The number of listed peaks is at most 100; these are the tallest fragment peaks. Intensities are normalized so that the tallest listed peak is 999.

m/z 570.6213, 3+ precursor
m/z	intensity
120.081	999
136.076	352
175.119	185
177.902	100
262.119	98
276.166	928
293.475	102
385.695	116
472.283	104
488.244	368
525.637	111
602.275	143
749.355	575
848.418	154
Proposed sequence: YGSVLENVVFNPDTR
Probability correct: 90%
Modifications: none; Elemental formula: C76H116N20O25; Calculated monoisotopic mass: 1708.8420 Da; Precursor error: +0.0 ppm; Matched intensity: 84%; Species: Sordaria macrospora
Peak labels:
y1 175.119
y2 276.166
y4 488.244
y6 749.355
y7 848.418
int FN 262.119
immonium F 120.081
immonium Y 136.076

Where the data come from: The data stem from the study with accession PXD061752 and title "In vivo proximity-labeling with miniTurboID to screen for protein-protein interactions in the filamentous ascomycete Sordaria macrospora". Material from Sordaria macrospora was analysed. Sample details: material: mycelium, biotin affinity-enriched proteins; medium: Biomalt maize medium. Proteins were proteolysed with trypsin. Measurements were performed with Q Exactive HF as the instrument. These are deconvoluted peaks, so an ion of higher charge, the precursor included, can appear at its 1+ m/z.